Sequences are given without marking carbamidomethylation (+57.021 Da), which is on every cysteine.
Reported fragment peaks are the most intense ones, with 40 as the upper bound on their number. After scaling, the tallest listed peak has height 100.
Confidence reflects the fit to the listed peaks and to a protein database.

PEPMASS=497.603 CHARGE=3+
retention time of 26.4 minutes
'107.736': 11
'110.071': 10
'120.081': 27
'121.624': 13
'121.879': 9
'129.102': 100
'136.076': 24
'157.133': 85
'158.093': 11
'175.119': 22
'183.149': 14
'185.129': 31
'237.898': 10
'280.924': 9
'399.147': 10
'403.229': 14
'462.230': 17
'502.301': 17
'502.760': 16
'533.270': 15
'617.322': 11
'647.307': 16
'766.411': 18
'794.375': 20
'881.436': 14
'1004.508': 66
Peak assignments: y1 +R = 175.119, y4 +GTE = 462.230, y5 +A = 533.270, y6 +N = 647.307, y7 +F = 794.375, y9 +PI = 1004.508, y9²⁺ = 502.760, b2 +AL = 185.129, y1-NH3 = 158.093, a2 = 157.133, imm(F) = 120.081
Likeliest peptide: ALSSKPIFNAGTER
Match confidence: secure, 99%
Formula: C65H107N19O21
Calculated mass: 1489.7889 Da
Backbone bonds with an ion: 7 of 13
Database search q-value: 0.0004
Protein match: C2 domain-containing protein (ASPBRDRAFT_55645, A0A1L9UH36)
Residues: 745-758
Species: Aspergillus brasiliensis
Neutral mass: 1489.787 Da
Residues the ladder does not order: A1-L2, S3-K5, P6-I7, G11-E13

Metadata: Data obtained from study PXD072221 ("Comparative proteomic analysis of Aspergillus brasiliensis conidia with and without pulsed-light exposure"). Organism of origin: Aspergillus brasiliensis CBS 101740. Experimental condition: strain: CBS 101740; material: conidia; treatment: untreated control; dose: 0 J/cm2. Protein cleavage by trypsin. Measured on Q Exactive HF.